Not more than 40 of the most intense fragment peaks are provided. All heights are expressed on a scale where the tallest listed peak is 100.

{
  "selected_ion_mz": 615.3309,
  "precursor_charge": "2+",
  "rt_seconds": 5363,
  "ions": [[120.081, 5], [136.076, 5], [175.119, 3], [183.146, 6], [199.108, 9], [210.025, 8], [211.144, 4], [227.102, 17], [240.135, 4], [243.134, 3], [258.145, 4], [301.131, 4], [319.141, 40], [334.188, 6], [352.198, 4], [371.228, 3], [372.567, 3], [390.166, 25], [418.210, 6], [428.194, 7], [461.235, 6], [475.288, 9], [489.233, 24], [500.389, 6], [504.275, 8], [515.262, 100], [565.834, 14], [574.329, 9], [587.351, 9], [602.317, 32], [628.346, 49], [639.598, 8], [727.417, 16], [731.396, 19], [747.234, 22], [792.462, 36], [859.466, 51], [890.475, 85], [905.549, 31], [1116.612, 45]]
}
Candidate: LPEYVIPVHY (confident)
Modified residues: none
Molecular formula: C61H88N12O15
Intensity explained: 58%
Bond coverage: 7 of 9
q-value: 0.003
Source protein: Endoplasmic reticulum aminopeptidase 1 (ERAP1, Q9NZ08)
Position in protein: 54-63
Protein's organism: Homo sapiens
Neutral mass: 1228.647 Da
Termini: one end was not made by the enzyme
Identified fragments:
- 136.08: immonium Y
- 199.11: PE-28 internal
- 211.14: b_2
- 227.10: PE internal
- 301.13: y_2-18
- 319.14: y_2
- 334.19: PVH internal
- 390.17: PEY internal
- 418.21: y_3
- 489.23: PEYV internal
- 515.26: y_4
- 574.33: a_5
- 602.32: b_5
- 628.35: y_5
- 727.42: y_6
- 890.48: y_7

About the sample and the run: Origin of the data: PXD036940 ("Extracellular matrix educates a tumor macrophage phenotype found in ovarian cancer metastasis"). Organism of origin: Homo sapiens. Cleaved with trypsin. Mass spectrometer used: Q Exactive.